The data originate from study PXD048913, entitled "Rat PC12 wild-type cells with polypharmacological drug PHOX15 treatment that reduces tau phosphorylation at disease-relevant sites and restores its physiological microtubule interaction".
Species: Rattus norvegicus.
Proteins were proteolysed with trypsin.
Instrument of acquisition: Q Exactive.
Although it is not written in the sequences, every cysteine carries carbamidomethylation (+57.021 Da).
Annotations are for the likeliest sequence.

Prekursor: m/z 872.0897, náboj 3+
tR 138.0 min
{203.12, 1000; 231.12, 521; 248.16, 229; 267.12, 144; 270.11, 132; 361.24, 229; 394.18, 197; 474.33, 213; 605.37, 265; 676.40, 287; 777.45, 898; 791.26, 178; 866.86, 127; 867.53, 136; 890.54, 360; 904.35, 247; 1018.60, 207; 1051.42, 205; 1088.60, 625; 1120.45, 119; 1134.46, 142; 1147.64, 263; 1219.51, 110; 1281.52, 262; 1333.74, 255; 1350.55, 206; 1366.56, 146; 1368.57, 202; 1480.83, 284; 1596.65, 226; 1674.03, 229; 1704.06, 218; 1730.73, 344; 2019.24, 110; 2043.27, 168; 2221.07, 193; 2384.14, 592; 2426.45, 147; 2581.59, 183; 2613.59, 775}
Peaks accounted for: 248.16 [y2 +TK]; 361.24 [y3 +L]; 474.33 [y4 +L]; 605.37 [y5 +M]; 676.40 [y6 +A]; 777.45 [y7 +T]; 890.54 [y8 +I]; 1018.60 [y9 +Q]; 1147.64 [y10 +E]; 1333.74 [y12 +SV]; 1480.83 [y13 +F]; 2221.07 [y19]; 2384.14 [y20 +Y]; 231.12 [b2 +VM]; 394.18 [b3 +Y]; 1134.46 [b9]; 1281.52 [b10 +F]; 1368.57 [b11 +S]; 1596.65 [b13 +VE]; 1350.55 [b11-H2O]; 203.12 [a2]
Hits:
  VMYMDEDHLFSVEQITAMLLTK	99%
PTMs: none | Molecular formula: C116H184N26O36S3 | Calculated monoisotopic mass: 2613.2529 Da | Error: -2.1 ppm | Intensity explained: 62% | Cleavages seen: 14 of 21 | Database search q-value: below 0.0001 | Protein match: Heat shock protein 105 kDa (Hsph1, Q66HA8)